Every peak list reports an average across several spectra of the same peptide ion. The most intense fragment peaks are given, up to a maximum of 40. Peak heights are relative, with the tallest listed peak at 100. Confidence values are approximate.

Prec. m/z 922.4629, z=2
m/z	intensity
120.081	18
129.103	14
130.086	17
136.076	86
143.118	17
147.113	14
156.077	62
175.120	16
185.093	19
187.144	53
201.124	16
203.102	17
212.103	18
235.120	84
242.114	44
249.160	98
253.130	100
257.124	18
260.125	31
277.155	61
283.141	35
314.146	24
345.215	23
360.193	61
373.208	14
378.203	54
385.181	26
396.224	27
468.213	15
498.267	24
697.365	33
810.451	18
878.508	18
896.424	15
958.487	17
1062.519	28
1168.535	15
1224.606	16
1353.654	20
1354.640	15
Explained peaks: 257.124 y2; 314.146 y3; 385.181 y4; 498.267 y5; 697.365 y7; 810.451 y8; 1224.606 y12; 1353.654 y13; 277.155 b2; 378.203 b3; 360.193 b3-H2O; 249.160 a2; 136.076 imm Y; 1354.640 y13 isotope
First choice: YITIENNDALAQLAGHT (high)
Formula: C80H126N22O28
Protein match: Fumarate and nitrate reduction regulatory protein (fnr, P0A9E5)
Species: Escherichia coli
Residues the ladder does not order: Y1-I2, N6-A9, A11-Q12, H16-T17

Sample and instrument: Sample organism: Escherichia coli. Fragmentation = HCD.